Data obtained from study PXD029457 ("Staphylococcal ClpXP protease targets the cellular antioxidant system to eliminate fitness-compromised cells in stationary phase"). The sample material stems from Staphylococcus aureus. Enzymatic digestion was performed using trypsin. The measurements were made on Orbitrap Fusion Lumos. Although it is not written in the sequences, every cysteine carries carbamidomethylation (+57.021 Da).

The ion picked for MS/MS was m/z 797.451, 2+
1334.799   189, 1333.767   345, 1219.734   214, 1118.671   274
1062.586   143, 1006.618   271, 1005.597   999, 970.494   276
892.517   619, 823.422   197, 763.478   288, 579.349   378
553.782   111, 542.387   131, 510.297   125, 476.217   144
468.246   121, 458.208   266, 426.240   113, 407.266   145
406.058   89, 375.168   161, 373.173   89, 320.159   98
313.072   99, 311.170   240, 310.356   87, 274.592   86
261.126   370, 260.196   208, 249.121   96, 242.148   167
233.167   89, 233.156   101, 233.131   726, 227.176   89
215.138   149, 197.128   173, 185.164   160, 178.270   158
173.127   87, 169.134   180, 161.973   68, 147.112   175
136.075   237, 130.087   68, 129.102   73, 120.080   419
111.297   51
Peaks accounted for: y1 (147.112), y2 (260.196), y3 (407.266), y5 (579.349), y7 (763.478), y8 (892.517), y9 (1005.597), y10 (1118.671), y11 (1219.734), y12 (1333.767), b2 (261.126), b3 (375.168), b4 (476.217), y1-18 (129.102), y1-17 (130.087), b2-64 (197.128), b3-64 (311.170), b4-18 (458.208), a2 (233.131), int. TI (215.138), int. IL (227.176), int. TAF (320.159), immonium F (120.080)
Proposed sequence: M(+15.99)LNTILEAITAFLK - 0.99
Theoretical neutral mass: 1592.8848 Da
Intensity explained: 65%
Bonds covered: 10 of 13
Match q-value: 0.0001
Precursor neutral mass: 1592.887 Da
Order not fixed by the main ion series: M1-L2, A8-I9, T10-A11